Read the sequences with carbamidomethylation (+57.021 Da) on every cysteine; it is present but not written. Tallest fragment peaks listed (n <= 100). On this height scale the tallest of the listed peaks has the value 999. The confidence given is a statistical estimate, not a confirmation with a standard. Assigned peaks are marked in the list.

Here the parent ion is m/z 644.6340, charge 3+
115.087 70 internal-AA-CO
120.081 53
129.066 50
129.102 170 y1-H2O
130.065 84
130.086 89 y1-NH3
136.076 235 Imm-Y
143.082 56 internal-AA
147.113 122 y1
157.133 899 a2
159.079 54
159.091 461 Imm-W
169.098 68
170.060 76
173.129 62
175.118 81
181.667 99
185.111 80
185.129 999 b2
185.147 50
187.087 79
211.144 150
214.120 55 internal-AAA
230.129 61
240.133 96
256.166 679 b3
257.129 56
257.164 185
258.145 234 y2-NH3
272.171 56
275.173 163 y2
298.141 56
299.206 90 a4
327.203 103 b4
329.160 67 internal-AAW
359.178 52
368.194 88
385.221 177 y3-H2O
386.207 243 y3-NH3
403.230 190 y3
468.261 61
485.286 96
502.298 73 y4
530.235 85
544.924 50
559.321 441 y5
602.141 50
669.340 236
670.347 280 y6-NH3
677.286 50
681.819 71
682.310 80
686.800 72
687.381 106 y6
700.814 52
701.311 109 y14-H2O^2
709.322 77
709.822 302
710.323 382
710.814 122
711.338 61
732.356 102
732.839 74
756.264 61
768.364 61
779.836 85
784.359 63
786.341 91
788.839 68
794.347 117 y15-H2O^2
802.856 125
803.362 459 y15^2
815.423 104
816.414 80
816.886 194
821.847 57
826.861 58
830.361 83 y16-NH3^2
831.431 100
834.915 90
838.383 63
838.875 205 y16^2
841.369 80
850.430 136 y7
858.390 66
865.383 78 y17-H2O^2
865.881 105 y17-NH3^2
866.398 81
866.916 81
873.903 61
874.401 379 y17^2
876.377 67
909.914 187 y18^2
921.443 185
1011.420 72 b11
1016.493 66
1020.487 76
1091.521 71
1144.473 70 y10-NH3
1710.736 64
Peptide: LAAAWGGSGSEAYQGVQQK + an aluminium ion in place of three protons (+23.958 Da) (site open) (90%)
Taxon: Mycobacterium tuberculosis

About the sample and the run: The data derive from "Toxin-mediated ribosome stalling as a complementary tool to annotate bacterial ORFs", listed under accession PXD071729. Biological source: Mycobacterium tuberculosis H37Rv. The digestion used trypsin. The experiment used Orbitrap Eclipse as its mass spectrometer.